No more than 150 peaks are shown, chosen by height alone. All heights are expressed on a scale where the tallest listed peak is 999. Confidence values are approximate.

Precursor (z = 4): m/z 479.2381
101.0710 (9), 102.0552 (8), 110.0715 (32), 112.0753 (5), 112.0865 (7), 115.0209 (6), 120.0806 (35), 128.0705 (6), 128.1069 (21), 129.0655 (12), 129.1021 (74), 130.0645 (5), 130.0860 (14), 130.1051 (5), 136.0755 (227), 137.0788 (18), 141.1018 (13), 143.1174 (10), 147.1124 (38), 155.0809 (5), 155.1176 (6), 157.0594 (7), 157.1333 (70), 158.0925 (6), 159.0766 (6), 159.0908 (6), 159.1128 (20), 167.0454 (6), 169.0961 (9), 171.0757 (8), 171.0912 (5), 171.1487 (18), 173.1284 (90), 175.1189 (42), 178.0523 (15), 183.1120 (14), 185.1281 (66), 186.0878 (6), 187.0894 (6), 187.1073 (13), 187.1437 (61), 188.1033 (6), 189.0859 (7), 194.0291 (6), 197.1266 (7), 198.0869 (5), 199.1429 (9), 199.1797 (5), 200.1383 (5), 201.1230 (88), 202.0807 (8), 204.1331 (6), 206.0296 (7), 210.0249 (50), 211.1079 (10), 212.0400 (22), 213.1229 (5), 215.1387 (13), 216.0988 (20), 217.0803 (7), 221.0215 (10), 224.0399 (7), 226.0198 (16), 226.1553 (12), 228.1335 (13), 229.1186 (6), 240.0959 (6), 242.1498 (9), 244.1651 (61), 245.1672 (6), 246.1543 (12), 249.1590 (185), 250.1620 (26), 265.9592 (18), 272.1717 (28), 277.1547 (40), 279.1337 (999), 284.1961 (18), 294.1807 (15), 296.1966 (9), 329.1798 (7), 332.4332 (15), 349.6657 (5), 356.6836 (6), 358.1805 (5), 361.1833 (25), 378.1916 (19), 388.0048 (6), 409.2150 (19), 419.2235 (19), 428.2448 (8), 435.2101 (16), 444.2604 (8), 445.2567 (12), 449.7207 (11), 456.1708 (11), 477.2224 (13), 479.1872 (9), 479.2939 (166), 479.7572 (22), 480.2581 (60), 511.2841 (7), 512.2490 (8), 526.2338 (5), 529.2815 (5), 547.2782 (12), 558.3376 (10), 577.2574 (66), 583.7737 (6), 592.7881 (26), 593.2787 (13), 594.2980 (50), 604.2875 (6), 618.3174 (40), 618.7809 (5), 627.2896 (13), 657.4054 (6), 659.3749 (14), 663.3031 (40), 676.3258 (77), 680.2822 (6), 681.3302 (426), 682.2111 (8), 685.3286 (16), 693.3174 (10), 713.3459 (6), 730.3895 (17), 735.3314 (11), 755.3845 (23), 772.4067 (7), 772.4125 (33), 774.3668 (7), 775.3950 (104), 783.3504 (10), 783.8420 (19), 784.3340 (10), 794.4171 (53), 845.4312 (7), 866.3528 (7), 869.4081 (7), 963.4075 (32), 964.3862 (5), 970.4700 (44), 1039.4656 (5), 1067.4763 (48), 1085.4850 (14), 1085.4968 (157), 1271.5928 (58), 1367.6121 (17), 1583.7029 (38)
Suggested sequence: VTINTNSVDTNHAERDK
Certainty: secure, 99%
Modified residues: none
Precursor mass error: -0.3 ppm
Explained intensity: 20%
Bonds covered: 12 of 16
Stretches of unproven order: V1-T2, I3-N4, E14-D16
Peak identities:
- y9, 1085.4968
- a2, 173.1284
- b2, 201.1230
- y1-H2O, 129.1021
- y11, 1271.5928
- y9-H2O, 1067.4763
- y8, 970.4700
- y5, 618.3174
- y14-NH3, 1583.7029
- y1, 147.1124
- Imm-H, 110.0715
- y10 2+, 592.7881
- y6, 755.3845
- y6 2+, 378.1916
- y12-H2O, 1367.6121
- y7 2+, 435.2101
- b2-H2O, 183.1120
- y1-NH3, 130.0860
- y11-H2O 2+, 627.2896
- y8-NH3 2+, 477.2224
- y4, 547.2782
- y13-NH3 2+, 735.3314
- y12 2+, 693.3174
- b3-H2O, 296.1966
- Imm-E, 102.0552
- b4, 428.2448
- b5-H2O, 511.2841
- y7, 869.4081
- Imm-R-NH3, 112.0865
- b7-NH3, 713.3459
- y10-H2O 2+, 583.7737
- y1-H2O M+1, 130.1051
- y4-H2O, 529.2815

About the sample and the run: The proteins had been digested by trypsin. Fragment peaks have been charge-reduced to 1+ wherever their charge could be determined.